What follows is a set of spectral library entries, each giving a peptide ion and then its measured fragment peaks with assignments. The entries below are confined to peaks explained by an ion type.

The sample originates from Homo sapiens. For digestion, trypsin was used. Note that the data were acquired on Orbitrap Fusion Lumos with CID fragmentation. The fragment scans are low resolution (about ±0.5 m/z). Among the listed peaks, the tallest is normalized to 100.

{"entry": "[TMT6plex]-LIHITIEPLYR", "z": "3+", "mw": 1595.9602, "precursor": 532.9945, "msms": [[274.89, 6, "y4++"], [297.31, 68, "b3++"], [343.30, 5, "b1"], [353.81, 40, "b4++"], [404.41, 73, "b5++"], [451.90, 38, "b6-H2O++"], [456.41, 37, "b2"], [457.37, 5, "b2 iso1"], [460.95, 11, "b6++"], [493.79, 6, "y8-H2O++"], [502.82, 10, "y8++"], [516.35, 11, "b7-H2O++"], [525.46, 45, "b7++"], [527.12, 70, "parent-H2O+++"], [548.36, 79, "y4"], [549.34, 8, "y4 iso1"], [593.44, 100, "b3"], [594.48, 8, "b3 iso1"], [677.43, 51, "y5"], [678.40, 8, "y5 iso1"], [706.57, 13, "b4"], [790.50, 56, "y6"], [791.48, 9, "y6 iso1"], [891.55, 91, "y7"], [892.50, 16, "y7 iso1"], [1004.58, 7, "y8"]]}
Confidence: 0.99

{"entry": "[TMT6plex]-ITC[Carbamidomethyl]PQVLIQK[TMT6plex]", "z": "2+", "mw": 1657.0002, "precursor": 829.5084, "msms": [[343.29, 32, "b1"], [376.38, 31, "y1"], [444.25, 31, "b2"], [504.34, 48, "y2"], [604.39, 74, "b3"], [617.46, 36, "y3"], [730.53, 51, "y4"], [820.72, 66, "parent-H2O++"], [928.57, 30, "b6"], [1041.64, 50, "b7"], [1054.70, 91, "y7"], [1154.64, 44, "b8"], [1214.70, 39, "y8"], [1282.68, 27, "b9"], [1315.79, 100, "y9"]]}
Confidence: 0.99